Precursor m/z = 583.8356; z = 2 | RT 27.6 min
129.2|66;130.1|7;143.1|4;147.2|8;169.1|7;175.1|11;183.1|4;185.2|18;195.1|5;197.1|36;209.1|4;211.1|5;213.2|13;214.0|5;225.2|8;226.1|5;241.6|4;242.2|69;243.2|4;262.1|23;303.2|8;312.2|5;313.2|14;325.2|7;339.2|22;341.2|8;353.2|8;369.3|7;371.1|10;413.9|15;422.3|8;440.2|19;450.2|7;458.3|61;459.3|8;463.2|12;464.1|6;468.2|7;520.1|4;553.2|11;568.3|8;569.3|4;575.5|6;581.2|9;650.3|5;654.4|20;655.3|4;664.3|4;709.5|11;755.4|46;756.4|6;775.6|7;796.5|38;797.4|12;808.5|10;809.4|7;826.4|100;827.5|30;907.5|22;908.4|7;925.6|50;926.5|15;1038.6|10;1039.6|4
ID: GALVATTLHQR
Reliability: 99%
Chemical formula: C50H87N17O15
Error: -0.1 ppm
Share of listed intensity explained: 56%
Bonds covered: 8 of 10
Species: Mycolicibacterium smegmatis
Measured neutral mass: 1165.657 Da
Annotation:
| m/z | ion |
|---|---|
| 129.2 | b(2) |
| 175.1 | y(1) |
| 242.2 | b(3) |
| 303.2 | y(2) |
| 313.2 | a(4) |
| 341.2 | b(4) |
| 413.9 | y(7)^2+ |
| 422.3 | y(3)-H2O |
| 440.2 | y(3) |
| 463.2 | y(8)^2+ |
| 654.4 | y(5) |
| 655.3 | y(5) iso1 |
| 709.5 | b(8)-H2O |
| 755.4 | y(6) |
| 756.4 | y(6) iso1 |
| 808.5 | y(7)-H2O |
| 826.4 | y(7) |
| 827.5 | y(7) iso1 |
| 907.5 | y(8)-H2O |
| 925.6 | y(8) |
| 926.5 | y(8) iso1 |
| 1038.6 | y(9) |
| 1039.6 | y(9) iso1 |

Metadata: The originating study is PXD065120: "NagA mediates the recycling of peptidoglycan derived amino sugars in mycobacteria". Organism of origin: Mycolicibacterium smegmatis. Sample conditions: material: whole cells; medium: Middlebrook 7H9; time: mid-exponential phase (OD600 0.8); genotype: nagA deletion mutant. The enzyme used for digestion was trypsin. Run on Orbitrap Fusion. Fragment masses are of low resolution, good to about 0.5 m/z.